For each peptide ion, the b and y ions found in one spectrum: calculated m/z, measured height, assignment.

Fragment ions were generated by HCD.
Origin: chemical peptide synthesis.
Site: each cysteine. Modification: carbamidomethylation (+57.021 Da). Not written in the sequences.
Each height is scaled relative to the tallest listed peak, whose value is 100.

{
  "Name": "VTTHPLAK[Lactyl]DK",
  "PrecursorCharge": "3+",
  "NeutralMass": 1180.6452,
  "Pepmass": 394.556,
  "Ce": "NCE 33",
  "msms": [[743.430, 100, "y_6"], [533.293, 30, "y_4"], [462.256, 20, "y_3"], [646.377, 17, "y_5"], [440.748, 12, "y_7^2+"], [262.140, 11, "y_2"], [372.219, 10, "y_6^2+"], [147.113, 5, "y_1"], [880.489, 3, "y_7"], [201.123, 3, "b_2"], [541.796, 2, "y_9^2+"], [439.230, 1, "b_4"], [491.272, 1, "y_8^2+"], [518.277, 1, "b_9^2+"]]
}

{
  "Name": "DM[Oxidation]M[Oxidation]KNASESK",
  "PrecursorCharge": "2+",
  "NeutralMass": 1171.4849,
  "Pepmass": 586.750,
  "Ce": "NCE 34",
  "msms": [[521.257, 100, "y_5"], [234.145, 90, "y_2"], [450.219, 82, "y_4"], [147.113, 68, "y_1"], [363.187, 20, "y_3"], [652.243, 10, "b_5"]]
}

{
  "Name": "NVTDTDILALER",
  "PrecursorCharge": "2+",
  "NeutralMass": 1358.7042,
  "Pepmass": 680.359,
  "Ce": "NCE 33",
  "msms": [[1146.600, 100, "y_10"], [1045.552, 28, "y_9"], [930.525, 27, "y_8"], [714.451, 21, "y_6"], [214.119, 20, "b_2"], [601.367, 17, "y_5"], [829.478, 14, "y_7"], [488.283, 12, "y_4"], [175.119, 12, "y_1"], [417.246, 6, "y_3"], [304.162, 4, "y_2"], [315.166, 4, "b_3"], [430.193, 1, "b_4"], [646.268, 1, "b_6"], [759.352, 1, "b_7"], [1245.668, 1, "y_11"], [531.241, 1, "b_5"]]
}

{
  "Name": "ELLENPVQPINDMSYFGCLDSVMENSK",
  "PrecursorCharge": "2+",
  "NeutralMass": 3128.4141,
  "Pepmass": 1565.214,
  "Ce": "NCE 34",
  "msms": [[243.134, 100, "b_2"], [608.271, 86, "y_5"], [794.371, 70, "y_7"], [1239.534, 62, "y_11"], [348.188, 45, "y_3"], [1386.603, 43, "y_12"], [599.304, 39, "b_5"], [477.230, 35, "y_4"], [1387.609, 30, "y_24^2+"], [356.218, 30, "b_3"], [909.398, 26, "y_8"], [234.145, 23, "y_2"], [1549.666, 21, "y_13"], [923.483, 20, "b_8"], [1022.482, 19, "y_9"], [485.261, 18, "b_4"], [707.339, 17, "y_6"], [1636.698, 15, "y_14"], [1182.513, 12, "y_10"], [696.356, 11, "b_6"], [1767.739, 9, "y_15"], [1996.808, 9, "y_17"], [147.113, 9, "y_1"], [795.425, 6, "b_7"]]
}

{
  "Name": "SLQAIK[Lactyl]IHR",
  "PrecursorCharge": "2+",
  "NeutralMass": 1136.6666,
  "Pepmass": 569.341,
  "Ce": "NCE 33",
  "msms": [[809.499, 100, "y_6"], [937.558, 64, "y_7"], [625.378, 54, "y_4"], [738.462, 45, "y_5"], [175.119, 31, "y_1"], [425.262, 25, "y_3"], [312.178, 24, "y_2"], [201.123, 23, "b_2"], [329.182, 20, "b_3"], [400.219, 19, "b_4"], [469.283, 10, "y_7^2+"], [313.193, 6, "y_4^2+"], [525.825, 5, "y_8^2+"], [513.303, 5, "b_5"], [369.735, 4, "y_5^2+"], [405.253, 3, "y_6^2+"], [713.419, 2, "b_6"], [963.562, 2, "b_8"]]
}

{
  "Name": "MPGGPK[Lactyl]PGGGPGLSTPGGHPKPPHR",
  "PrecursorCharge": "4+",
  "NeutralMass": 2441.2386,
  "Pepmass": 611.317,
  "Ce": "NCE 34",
  "msms": [[540.297, 100, "y_10^2+"], [731.431, 77, "y_6"], [506.283, 54, "y_4"], [634.336, 43, "y_12^2+"], [640.312, 42, "b_6"], [908.429, 40, "b_10"], [1062.504, 29, "b_12"], [719.389, 23, "y_14^2+"], [175.119, 22, "y_1"], [1079.586, 22, "y_10"], [590.820, 20, "y_11^2+"], [767.916, 15, "y_15^2+"], [690.878, 13, "y_13^2+"], [512.279, 13, "y_15^3+"], [503.245, 9, "b_11^2+"], [851.408, 9, "b_9"], [601.652, 8, "y_19^3+"], [454.718, 7, "b_10^2+"], [426.208, 7, "b_9^2+"], [360.533, 6, "y_10^3+"], [409.231, 6, "y_3"], [901.974, 6, "y_19^2+"], [853.448, 6, "y_18^2+"], [343.143, 6, "b_4"], [366.219, 5, "y_6^2+"], [491.770, 5, "y_9^2+"], [397.697, 5, "b_8^2+"], [982.533, 5, "y_9"], [531.755, 5, "b_12^2+"], [824.937, 4, "y_17^2+"], [1267.665, 4, "y_12"], [253.645, 4, "y_4^2+"], [794.387, 4, "b_8"], [369.186, 4, "b_7^2+"], [868.490, 3, "y_7"], [682.337, 3, "b_15^2+"], [434.749, 3, "y_7^2+"], [320.660, 3, "b_6^2+"], [531.287, 3, "y_16^3+"], [571.279, 3, "b_19^3+"], [463.259, 2, "y_8^2+"], [796.426, 2, "y_16^2+"], [925.511, 2, "y_8"], [1180.633, 2, "y_11"], [1175.588, 2, "b_13"], [286.122, 2, "b_3"], [229.101, 2, "b_2"], [569.301, 2, "y_18^3+"], [440.196, 1, "b_5"], [631.814, 1, "b_14^2+"], [312.178, 1, "y_2"], [588.297, 1, "b_13^2+"]]
}

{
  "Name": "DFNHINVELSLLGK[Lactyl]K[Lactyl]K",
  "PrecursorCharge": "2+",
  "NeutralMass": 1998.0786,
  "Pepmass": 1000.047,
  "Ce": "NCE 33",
  "msms": [[514.204, 100, "b_4"], [1372.805, 84, "y_11"], [604.366, 67, "y_4"], [347.229, 64, "y_2"], [1159.693, 39, "y_9"], [717.451, 38, "y_5"], [917.567, 36, "y_7"], [627.289, 35, "b_5"], [741.331, 28, "b_6"], [840.400, 27, "b_7"], [969.442, 26, "b_8"], [1082.526, 22, "b_9"], [547.345, 21, "y_3"], [1030.651, 21, "y_8"], [147.113, 20, "y_1"], [1258.762, 19, "y_10"], [830.535, 16, "y_6"], [1395.727, 15, "b_12"], [811.977, 14, "y_13^2+"], [1169.559, 11, "b_10"], [1282.643, 10, "b_11"], [1652.864, 8, "b_14"], [1452.748, 8, "b_13"], [263.103, 7, "b_2"], [377.146, 6, "b_3"], [1622.948, 6, "y_13"]]
}

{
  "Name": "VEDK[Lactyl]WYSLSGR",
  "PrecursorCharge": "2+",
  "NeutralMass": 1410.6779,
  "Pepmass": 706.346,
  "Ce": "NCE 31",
  "msms": [[868.431, 100, "y_7"], [682.352, 93, "y_6"], [519.289, 75, "y_5"], [1183.574, 53, "y_9"], [229.118, 42, "b_2"], [432.257, 24, "y_4"], [319.172, 22, "y_3"], [175.119, 22, "y_1"], [232.140, 21, "y_2"], [344.145, 15, "b_3"], [1068.547, 13, "y_8"], [544.261, 12, "b_4"], [730.341, 12, "b_5"], [434.719, 7, "y_7^2+"], [980.436, 6, "b_7"], [1093.520, 6, "b_8"], [893.404, 5, "b_6"], [547.264, 1, "b_8^2+"]]
}

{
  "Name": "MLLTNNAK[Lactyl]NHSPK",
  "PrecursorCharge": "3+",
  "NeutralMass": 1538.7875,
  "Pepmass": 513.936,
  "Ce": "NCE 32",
  "msms": [[648.339, 100, "y_11^2+"], [591.797, 50, "y_10^2+"], [245.132, 42, "b_2"], [244.166, 35, "y_2"], [541.273, 30, "y_9^2+"], [704.881, 29, "y_12^2+"], [147.113, 22, "y_1"], [782.416, 21, "y_6"], [967.496, 17, "y_8"], [331.198, 15, "y_3"], [853.453, 14, "y_7"], [582.299, 13, "y_5"], [1081.538, 13, "y_9"], [427.230, 9, "y_7^2+"], [484.251, 9, "y_8^2+"], [687.349, 8, "b_6"], [468.257, 5, "y_4"], [1182.586, 3, "y_10"], [166.102, 2, "y_3^2+"], [358.216, 2, "b_3"], [1072.546, 1, "b_9"], [605.306, 1, "b_10^2+"], [391.711, 1, "y_6^2+"]]
}

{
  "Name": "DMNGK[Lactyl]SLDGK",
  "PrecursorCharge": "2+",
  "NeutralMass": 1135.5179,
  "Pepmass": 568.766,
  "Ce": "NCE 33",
  "msms": [[890.458, 100, "y_8"], [519.277, 77, "y_5"], [776.415, 75, "y_7"], [204.134, 57, "y_2"], [319.161, 47, "y_3"], [247.075, 28, "b_2"], [719.393, 21, "y_6"], [432.245, 18, "y_4"], [147.113, 12, "y_1"], [418.139, 8, "b_4"], [361.118, 7, "b_3"], [388.711, 3, "y_7^2+"], [445.733, 1, "y_8^2+"], [360.200, 1, "y_6^2+"]]
}

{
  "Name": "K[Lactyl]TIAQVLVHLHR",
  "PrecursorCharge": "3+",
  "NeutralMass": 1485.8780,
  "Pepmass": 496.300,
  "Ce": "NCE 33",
  "msms": [[774.473, 100, "y_6"], [562.321, 97, "y_4"], [661.389, 81, "y_5"], [873.542, 62, "y_7"], [175.119, 52, "y_1"], [536.822, 52, "y_9^2+"], [425.262, 42, "y_3"], [312.178, 36, "y_2"], [1072.637, 32, "y_9"], [593.364, 31, "y_10^2+"], [302.171, 31, "b_2"], [281.664, 30, "y_4^2+"], [1001.600, 18, "y_8"], [387.740, 15, "y_6^2+"], [614.351, 15, "b_5"], [437.275, 14, "y_7^2+"], [501.304, 13, "y_8^2+"], [713.419, 13, "b_6"], [643.888, 12, "y_11^2+"], [486.292, 10, "b_4"], [415.255, 10, "b_3"], [331.198, 7, "y_5^2+"], [588.361, 3, "b_10^2+"], [307.679, 3, "b_5^2+"]]
}

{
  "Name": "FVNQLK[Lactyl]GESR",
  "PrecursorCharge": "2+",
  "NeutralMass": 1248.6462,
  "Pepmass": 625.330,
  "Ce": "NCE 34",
  "msms": [[1003.517, 100, "y_8"], [648.331, 65, "y_5"], [761.415, 52, "y_6"], [448.215, 45, "y_4"], [889.474, 25, "y_7"], [262.151, 23, "y_2"], [247.144, 21, "b_2"], [175.119, 9, "y_1"], [361.187, 7, "b_3"], [489.246, 7, "b_4"], [1102.585, 6, "y_9"], [391.194, 4, "y_3"], [602.330, 2, "b_5"], [502.262, 2, "y_8^2+"], [445.241, 1, "y_7^2+"]]
}

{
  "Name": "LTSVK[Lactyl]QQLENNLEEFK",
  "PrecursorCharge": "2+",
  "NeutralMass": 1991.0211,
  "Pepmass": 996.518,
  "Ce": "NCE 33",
  "msms": [[1135.563, 100, "y_9"], [294.181, 87, "y_2"], [1263.622, 78, "y_10"], [1022.479, 77, "y_8"], [147.113, 55, "y_1"], [552.266, 49, "y_4"], [1391.680, 48, "y_11"], [215.139, 47, "b_2"], [893.436, 46, "y_7"], [665.350, 41, "y_5"], [1591.796, 32, "y_12"], [423.224, 32, "y_3"], [779.393, 31, "y_6"], [302.171, 28, "b_3"], [601.356, 15, "b_5"], [401.239, 12, "b_4"]]
}

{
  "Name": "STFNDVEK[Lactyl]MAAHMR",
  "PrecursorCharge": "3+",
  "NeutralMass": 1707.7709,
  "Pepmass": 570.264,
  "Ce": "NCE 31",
  "msms": [[514.255, 100, "y_4"], [585.293, 78, "y_5"], [716.333, 73, "y_6"], [189.087, 67, "b_2"], [175.119, 63, "y_1"], [1045.492, 56, "y_8"], [443.218, 51, "y_3"], [760.853, 43, "y_12^2+"], [572.784, 40, "y_9^2+"], [306.159, 37, "y_2"], [523.250, 36, "y_8^2+"], [630.297, 35, "y_10^2+"], [687.319, 32, "y_11^2+"], [916.449, 32, "y_7"], [293.150, 9, "y_5^2+"], [1259.587, 8, "y_10"], [1144.560, 8, "y_9"], [458.728, 8, "y_7^2+"], [257.631, 7, "y_4^2+"], [336.155, 5, "b_3"], [811.377, 4, "y_13^2+"], [633.787, 3, "b_11^2+"], [450.198, 2, "b_4"], [358.670, 2, "y_6^2+"], [598.269, 2, "b_10^2+"], [565.225, 2, "b_5"], [993.452, 1, "b_8"], [497.230, 1, "b_8^2+"]]
}